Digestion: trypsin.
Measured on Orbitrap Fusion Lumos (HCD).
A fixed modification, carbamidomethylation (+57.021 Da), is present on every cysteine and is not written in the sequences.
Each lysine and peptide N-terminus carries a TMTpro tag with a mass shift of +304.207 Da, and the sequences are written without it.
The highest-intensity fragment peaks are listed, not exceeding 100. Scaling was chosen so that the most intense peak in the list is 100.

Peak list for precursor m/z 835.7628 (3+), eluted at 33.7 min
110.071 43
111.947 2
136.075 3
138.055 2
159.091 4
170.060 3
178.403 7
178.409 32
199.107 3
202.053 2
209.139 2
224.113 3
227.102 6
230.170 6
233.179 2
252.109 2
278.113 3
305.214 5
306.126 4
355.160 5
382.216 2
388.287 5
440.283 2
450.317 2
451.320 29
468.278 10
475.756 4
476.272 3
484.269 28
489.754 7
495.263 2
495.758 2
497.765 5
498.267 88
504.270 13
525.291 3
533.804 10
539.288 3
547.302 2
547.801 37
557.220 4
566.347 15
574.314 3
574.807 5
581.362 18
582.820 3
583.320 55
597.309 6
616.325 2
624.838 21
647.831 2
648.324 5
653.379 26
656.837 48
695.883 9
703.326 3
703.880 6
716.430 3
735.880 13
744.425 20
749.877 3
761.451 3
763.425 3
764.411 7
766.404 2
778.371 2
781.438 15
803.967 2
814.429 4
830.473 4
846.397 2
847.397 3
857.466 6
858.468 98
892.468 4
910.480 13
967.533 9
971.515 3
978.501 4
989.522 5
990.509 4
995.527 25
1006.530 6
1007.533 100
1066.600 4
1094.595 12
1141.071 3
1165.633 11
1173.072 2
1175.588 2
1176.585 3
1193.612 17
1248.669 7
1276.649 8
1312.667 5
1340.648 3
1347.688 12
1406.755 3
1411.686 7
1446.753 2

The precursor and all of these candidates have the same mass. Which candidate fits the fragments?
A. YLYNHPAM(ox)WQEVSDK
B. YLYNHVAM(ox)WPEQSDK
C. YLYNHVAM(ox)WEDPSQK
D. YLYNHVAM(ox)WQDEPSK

Answer: B

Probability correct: 99%
Assignments: imm H at 110.071, imm Y at 136.075, imm W at 159.091, internal PE-CO at 199.107, internal NH-CO at 224.113, internal PE at 227.102, internal NH at 252.109, internal YN at 278.113, intact tag at 305.214, internal PEQ at 355.160, y4-H2O++ at 382.216, a1 at 440.283, y1 at 451.320, b1 at 468.278, b5-NH3++ at 489.754, y6-H2O++ at 495.263, y6-NH3++ at 495.758, b5++ at 498.267, y6++ at 504.270, b6-NH3++ at 539.288, b6++ at 547.801, internal PEQSD at 557.220, y2 at 566.347, b7-H2O++ at 574.314, b7-NH3++ at 574.807, b2 at 581.362, b7++ at 583.320, y7++ at 597.309, b8-H2O++ at 647.831, b8-NH3++ at 648.324, y3 at 653.379, b8++ at 656.837, a3 at 716.430, b3 at 744.425, b9++ at 749.877, y4-H2O at 763.425, y4-NH3 at 764.411, y4 at 781.438, precursor-CH4SO+++ at 814.429, a4 at 830.473, b4 at 858.468, y5-H2O at 892.468, y5 at 910.480, a5 at 967.533, b5-NH3 at 978.501, y6-H2O at 989.522, y6-NH3 at 990.509, b5 at 995.527, y6 at 1007.533, a6 at 1066.600, b6 at 1094.595, b7 at 1165.633, y7-NH3 at 1176.585, y7 at 1193.612, b8-CH4SO at 1248.669, y8-CH4SO at 1276.649, b8 at 1312.667, y8 at 1340.648, y9-CH4SO at 1347.688, y9 at 1411.686, y10-CH4SO at 1446.753